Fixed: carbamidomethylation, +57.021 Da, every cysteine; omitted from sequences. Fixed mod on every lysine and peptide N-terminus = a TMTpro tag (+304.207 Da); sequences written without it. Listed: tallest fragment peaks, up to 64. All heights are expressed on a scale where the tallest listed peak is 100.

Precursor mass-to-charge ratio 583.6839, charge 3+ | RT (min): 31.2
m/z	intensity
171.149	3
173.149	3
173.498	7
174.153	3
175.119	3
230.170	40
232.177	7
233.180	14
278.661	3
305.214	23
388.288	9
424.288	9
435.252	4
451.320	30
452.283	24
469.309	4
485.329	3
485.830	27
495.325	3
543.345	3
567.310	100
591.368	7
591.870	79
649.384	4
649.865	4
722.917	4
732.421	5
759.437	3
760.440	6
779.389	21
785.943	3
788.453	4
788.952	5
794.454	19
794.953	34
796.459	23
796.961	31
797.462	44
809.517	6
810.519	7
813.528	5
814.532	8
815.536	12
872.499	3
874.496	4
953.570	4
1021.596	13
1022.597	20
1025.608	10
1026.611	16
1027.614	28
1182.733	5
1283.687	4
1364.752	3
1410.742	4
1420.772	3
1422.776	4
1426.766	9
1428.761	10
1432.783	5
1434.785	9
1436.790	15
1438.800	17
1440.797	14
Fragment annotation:
mz,ion
305.214,cleaved tag
424.288,a1
451.320,y1
452.283,b1
485.830,y3^2
543.345,y4^2
567.310,b2
591.870,y5^2
649.384,y6^2
649.865,b6^2
732.421,internal-PDSK
779.389,b4
1182.733,y5
Interpretation: FDPDSKK - 99%
Mods: only the fixed ones
Chemical formula: C61[13C]21H132N12[15N]6O22
Monoisotopic mass: 1748.0290 Da
Precursor mass error: +0.5 ppm
Intensity explained: 39%
Bonds covered: 5 of 6
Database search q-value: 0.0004
Residues whose order the peaks leave open: S5-K6

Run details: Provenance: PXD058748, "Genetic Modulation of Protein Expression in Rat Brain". Biological source: Rattus norvegicus. Digestion protease: trypsin. Fragmentation was carried out by HCD, with Orbitrap Fusion as the instrument.